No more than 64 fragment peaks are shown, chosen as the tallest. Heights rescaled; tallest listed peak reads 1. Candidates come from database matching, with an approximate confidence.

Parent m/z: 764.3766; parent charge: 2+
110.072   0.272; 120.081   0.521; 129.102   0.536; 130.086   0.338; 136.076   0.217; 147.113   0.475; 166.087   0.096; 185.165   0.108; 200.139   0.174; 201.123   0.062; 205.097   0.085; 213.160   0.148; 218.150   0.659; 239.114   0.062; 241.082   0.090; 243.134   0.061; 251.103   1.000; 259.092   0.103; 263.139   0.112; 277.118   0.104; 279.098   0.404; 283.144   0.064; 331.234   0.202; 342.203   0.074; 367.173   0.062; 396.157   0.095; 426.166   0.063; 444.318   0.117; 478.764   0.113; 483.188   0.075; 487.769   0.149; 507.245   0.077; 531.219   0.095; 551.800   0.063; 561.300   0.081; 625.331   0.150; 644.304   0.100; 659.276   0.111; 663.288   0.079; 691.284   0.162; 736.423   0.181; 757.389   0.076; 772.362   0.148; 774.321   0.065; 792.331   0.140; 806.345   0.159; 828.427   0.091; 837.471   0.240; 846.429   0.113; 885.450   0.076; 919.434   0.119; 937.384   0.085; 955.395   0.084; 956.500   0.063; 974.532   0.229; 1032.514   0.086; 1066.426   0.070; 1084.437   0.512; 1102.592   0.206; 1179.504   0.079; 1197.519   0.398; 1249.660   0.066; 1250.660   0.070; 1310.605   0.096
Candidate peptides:
#1 DYFGAHTYELLAK - confident
Modifications: none
Elemental formula: C72H102N16O21
Intensity explained: 80%
Bond coverage: 11 of 12
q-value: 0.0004
Protein match: 6-phosphogluconate dehydrogenase, decarboxylating (PGD, P52209)
Precursor neutral mass: 1526.739 Da
Fragment annotation: 251.103 a2, 218.150 y2, 129.102 y1-H2O, 120.081 imm. F, 1084.437 b9, 147.113 y1, 279.098 b2, 1197.519 b10, 130.086 y1-NH3, 110.072 imm. H, 837.471 y7, 974.532 y8, 136.076 imm. Y, 1102.592 y10, 331.234 y3, 736.423 y6, 200.139 y2-H2O, 691.284 b6, 625.331 y11^2, 487.769 y8^2, 792.331 b7, 444.318 y4, 478.764 y8-H2O^2, 1310.605 b11, 531.219 int(HTYE), 205.097 int(FG), 937.384 b8-H2O, 955.395 b8, 663.288 a6, 1179.504 b10-H2O, 507.245 int(TYEL), 483.188 b4, 1250.660 y11 isotope, 1066.426 b9-H2O, 1249.660 y11, 774.321 b7-H2O, 551.800 y10^2, 426.166 b3, 367.173 int(GAHT), 239.114 int(HT), 201.123 y2-NH3, 243.134 int(EL)

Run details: The biological material was derived from Homo sapiens. Sample conditions: material: sputum. Protease for the digest: trypsin. Note that the instrument was Q Exactive HF.